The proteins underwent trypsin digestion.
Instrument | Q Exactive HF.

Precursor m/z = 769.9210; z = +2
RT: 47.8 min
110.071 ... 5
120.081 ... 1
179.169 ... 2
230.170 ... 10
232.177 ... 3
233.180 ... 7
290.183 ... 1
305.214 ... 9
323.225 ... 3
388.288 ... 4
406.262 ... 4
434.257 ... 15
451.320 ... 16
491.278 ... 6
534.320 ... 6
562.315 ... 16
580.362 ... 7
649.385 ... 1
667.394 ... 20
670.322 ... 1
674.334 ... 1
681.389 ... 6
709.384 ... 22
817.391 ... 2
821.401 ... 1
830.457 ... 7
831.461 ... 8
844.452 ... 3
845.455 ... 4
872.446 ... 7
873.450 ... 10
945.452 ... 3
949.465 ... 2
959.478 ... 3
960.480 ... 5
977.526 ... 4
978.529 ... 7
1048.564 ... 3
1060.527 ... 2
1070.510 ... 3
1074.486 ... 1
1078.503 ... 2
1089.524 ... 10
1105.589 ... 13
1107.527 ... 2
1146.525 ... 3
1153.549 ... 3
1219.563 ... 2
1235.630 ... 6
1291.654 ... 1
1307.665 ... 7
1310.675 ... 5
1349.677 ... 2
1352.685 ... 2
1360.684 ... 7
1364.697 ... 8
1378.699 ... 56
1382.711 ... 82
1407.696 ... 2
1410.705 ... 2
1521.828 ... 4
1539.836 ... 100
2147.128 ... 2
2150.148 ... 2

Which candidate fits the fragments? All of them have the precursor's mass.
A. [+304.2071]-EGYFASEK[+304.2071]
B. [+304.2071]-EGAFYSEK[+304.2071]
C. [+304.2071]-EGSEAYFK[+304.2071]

Candidate B: [+304.2071]-EGAFYSEK[+304.2071]. Count of matched b and y ions: 9 for A, 13 for B and 5 for C.

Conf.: very high
Peaks accounted for: y(1) +K[+304.2071] = 451.320 | y(2) +E = 580.362 | y(3) +S = 667.394 | y(4) +Y = 830.457 | y(5) +F = 977.526 | y(6) +A = 1048.564 | y(7) +G = 1105.589 | b(1) +[+304.2071]-E = 434.257 | b(2) +G = 491.278 | b(3) +A = 562.315 | b(4) +F = 709.384 | b(5) +Y = 872.446 | b(6) +S = 959.478 | y(3)-H2O = 649.385 | b(7)-H2O = 1070.510 | a(1) = 406.262 | a(3) = 534.320 | a(4) = 681.389 | a(5) = 844.452 | F immonium = 120.081 | cleaved tag = 305.214